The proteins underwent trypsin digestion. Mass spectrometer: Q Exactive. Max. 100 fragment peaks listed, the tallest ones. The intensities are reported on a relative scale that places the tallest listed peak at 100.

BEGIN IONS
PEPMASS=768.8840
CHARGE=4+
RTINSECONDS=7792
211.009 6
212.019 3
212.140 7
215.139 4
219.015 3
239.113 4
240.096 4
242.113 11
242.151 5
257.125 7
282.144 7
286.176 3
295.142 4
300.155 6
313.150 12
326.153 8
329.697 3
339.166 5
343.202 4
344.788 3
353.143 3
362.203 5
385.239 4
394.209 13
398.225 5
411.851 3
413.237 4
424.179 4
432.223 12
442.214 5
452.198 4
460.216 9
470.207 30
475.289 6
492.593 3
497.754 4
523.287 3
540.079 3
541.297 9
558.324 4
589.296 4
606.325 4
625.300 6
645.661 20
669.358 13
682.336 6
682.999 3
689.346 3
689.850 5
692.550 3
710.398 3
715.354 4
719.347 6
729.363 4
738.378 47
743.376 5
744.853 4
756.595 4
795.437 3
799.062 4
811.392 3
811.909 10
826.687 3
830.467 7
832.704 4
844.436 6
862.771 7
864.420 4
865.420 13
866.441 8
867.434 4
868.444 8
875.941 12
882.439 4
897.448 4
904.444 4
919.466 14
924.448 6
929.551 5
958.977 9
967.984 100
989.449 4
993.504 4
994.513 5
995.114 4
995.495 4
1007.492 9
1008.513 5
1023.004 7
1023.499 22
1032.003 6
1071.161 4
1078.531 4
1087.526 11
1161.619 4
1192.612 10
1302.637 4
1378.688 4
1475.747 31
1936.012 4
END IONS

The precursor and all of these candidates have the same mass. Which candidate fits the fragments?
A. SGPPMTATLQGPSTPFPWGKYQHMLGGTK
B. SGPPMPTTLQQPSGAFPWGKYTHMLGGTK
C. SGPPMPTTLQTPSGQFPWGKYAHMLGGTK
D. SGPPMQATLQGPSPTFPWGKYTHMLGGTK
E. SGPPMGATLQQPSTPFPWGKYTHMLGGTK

Option B, SGPPMPTTLQQPSGAFPWGKYTHMLGGTK.

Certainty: 0.99
Annotation:
ion	m/z
internal TL	215.139
internal TH	239.113
b3	242.113
internal LQ	242.151
internal QQ	257.125
internal PTT-H2O	282.144
internal QPS-H2O	295.142
internal PTT	300.155
internal QPS	313.150
internal PPM	326.153
b4	339.166
y4	362.203
internal PTTL	413.237
a5	442.214
b5-H2O	452.198
internal PSGAF	460.216
b5	470.207
y5	475.289
y13+++	492.593
internal PTTLQ	541.297
y6-NH3	589.296
y6	606.325
internal PPMPTT	625.300
y18+++	645.661
internal PTTLQQ	669.358
y12++	689.850
y13-H2O++	729.363
y13++	738.378
y14++	811.909
y8	844.436
b9-H2O	864.420
y16-NH3++	867.434
y24+++	868.444
y16++	875.941
b9	882.439
b25+++	904.444
y17++	919.466
y18-H2O++	958.977
y18++	967.984
y9	1007.492
y19-H2O++	1023.004
y19-NH3++	1023.499
y19++	1032.003
y20-NH3++	1087.526
y11	1192.612
y12	1378.688
y13	1475.747